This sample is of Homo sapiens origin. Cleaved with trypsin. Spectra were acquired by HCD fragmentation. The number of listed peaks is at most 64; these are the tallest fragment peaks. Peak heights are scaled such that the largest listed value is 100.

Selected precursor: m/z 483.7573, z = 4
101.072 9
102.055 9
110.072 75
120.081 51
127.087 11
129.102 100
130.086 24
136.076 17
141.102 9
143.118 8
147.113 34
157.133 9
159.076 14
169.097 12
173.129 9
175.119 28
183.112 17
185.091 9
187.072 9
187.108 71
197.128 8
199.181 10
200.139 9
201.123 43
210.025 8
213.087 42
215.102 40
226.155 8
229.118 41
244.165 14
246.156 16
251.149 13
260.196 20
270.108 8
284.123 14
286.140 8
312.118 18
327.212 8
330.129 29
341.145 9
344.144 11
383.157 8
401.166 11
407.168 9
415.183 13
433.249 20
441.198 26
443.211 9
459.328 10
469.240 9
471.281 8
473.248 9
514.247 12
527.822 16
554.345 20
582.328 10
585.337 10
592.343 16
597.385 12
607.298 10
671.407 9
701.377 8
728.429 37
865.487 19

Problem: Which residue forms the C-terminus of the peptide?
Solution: K, lysine.

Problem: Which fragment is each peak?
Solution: {"imm. H": 110.072, "y1-H2O": 129.102, "y1-NH3": 130.086, "y1": 147.113, "a2": 201.123, "b2": 229.118, "y2": 260.196, "internal GPD": 270.108, "internal DAP": 284.123, "internal VDA": 286.140, "internal DVD": 330.129, "internal GPDA": 341.145, "internal DID": 344.144, "internal DVDA": 401.166, "internal HGPD": 407.168, "y8++": 433.249, "internal PDID": 441.198, "b4": 443.211, "y4": 459.328, "b5": 514.247, "y6": 671.407, "y13-NH3++": 701.377, "y7": 728.429, "y8": 865.487}

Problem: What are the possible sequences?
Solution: IDVDAPDIDIHGPDAKLK, probability 0.99

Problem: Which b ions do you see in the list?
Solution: b2, b4 and b5.